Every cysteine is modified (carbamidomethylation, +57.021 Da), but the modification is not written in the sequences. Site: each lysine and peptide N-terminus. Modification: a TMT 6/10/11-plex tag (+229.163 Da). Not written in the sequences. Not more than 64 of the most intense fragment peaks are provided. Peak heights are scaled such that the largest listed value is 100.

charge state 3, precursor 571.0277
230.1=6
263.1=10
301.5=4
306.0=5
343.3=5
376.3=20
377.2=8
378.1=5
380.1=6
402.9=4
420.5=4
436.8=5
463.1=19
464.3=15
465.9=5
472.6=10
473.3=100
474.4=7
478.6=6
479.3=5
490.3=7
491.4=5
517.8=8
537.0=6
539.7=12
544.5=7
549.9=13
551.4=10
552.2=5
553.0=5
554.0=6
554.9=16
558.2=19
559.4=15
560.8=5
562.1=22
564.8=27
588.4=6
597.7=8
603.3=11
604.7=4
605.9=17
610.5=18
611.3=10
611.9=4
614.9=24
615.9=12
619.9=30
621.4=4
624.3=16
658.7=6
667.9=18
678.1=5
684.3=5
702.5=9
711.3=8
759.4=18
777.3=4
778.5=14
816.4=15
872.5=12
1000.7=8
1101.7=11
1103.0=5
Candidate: FLIVGLQTHPK
Reliability: almost certain
Elemental formula: C76[13C]8H137N17[15N]2O18 | Error: +0.9 ppm | Backbone bonds with an ion: 10 of 10 | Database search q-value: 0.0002 | Order not fixed by the main ion series: none
Labelled peaks: y1 at 376.3, y5++ at 420.5, b6++ at 436.8, y2 at 473.3, y2 isotope at 474.4, b2 at 490.3, b8++ at 551.4, y8++ at 554.9, b9++ at 619.9, y10++ at 667.9, b4 at 702.5, y4 at 711.3, b5 at 759.4, b6 at 872.5, b7 at 1000.7, b8 at 1101.7

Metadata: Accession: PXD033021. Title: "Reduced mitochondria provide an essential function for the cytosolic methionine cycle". The specimen is from Paratrimastix pyriformis. Sample details: material: cells; tmt channels: differential centrifugation subcellular fractions (LOPIT). Protease: trypsin. Instrument = Orbitrap Fusion; fragmentation = CID. Fragment tolerance: 0.5 m/z.